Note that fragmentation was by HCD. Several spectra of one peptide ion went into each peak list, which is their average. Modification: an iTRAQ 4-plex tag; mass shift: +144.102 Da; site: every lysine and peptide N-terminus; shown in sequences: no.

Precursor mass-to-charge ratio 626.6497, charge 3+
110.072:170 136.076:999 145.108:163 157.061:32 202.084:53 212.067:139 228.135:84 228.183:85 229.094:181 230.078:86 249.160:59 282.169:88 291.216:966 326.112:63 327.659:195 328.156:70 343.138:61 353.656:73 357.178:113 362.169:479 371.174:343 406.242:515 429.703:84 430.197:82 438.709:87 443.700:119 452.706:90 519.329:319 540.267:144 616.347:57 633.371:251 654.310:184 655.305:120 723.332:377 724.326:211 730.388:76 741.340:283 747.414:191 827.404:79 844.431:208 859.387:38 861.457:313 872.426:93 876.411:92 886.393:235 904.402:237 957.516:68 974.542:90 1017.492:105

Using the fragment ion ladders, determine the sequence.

The neutral mass is 1876.927 Da for the 3+ precursor at m/z 626.6497.

y ladder, starting at 19.018 for water plus a proton, read from the C-terminus:
y1 291.216: +272.198 = K(+144.10)
y2 406.242: +115.026 = D
y3 519.329: +113.087 = L/I
y4 633.371: +114.042 = N
y5 747.414: +114.043 = N
y6 861.457: +114.043 = N
y7 974.542: +113.085 = L/I
Last y ion to whole peptide (MH+): 903.39 = a stretch that the mass alone does not identify

The b series is read from the N-terminus and starts from a proton (1.007):
b1 282.169: +281.162 = H with the terminal +144.10
b ion 540.267: +258.098 = a mass that would fit E + E
b ion 654.310: +114.043 = N
b ion 741.340: +87.030 = S
b ion 904.402: +163.062 = Y
b ion 1017.492: +113.090 = L/I

Partial sequence: H{258.098}NSYLNNNLDK. Read L as L or I.

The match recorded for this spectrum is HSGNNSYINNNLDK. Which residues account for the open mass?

258.098 = SGN (calculated 258.096)
Whole peptide: calculated 1876.927 Da, measured 1876.927.

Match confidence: 0.99
Ions assigned:
110.072  imm(H)
136.076  imm(Y)
145.108  tag ion
202.084  internal-NS
228.135  internal-IN
229.094  internal-NN
282.169  b1
291.216  y1
327.659  b5^2
328.156  b5^2 M+1
343.138  internal-NNN
362.169  b6-18^2
371.174  b6^2
406.242  y2
443.700  b7-18^2
452.706  b7^2
519.329  y3
540.267  b4
616.347  y4-17
633.371  y4
654.310  b5
655.305  b5 M+1
723.332  b6-18
724.326  b6-18 M+1
730.388  y5-17
741.340  b6
747.414  y5
844.431  y6-17
861.457  y6
876.411  a7
886.393  b7-18
904.402  b7
957.516  y7-17
974.542  y7
1017.492  b8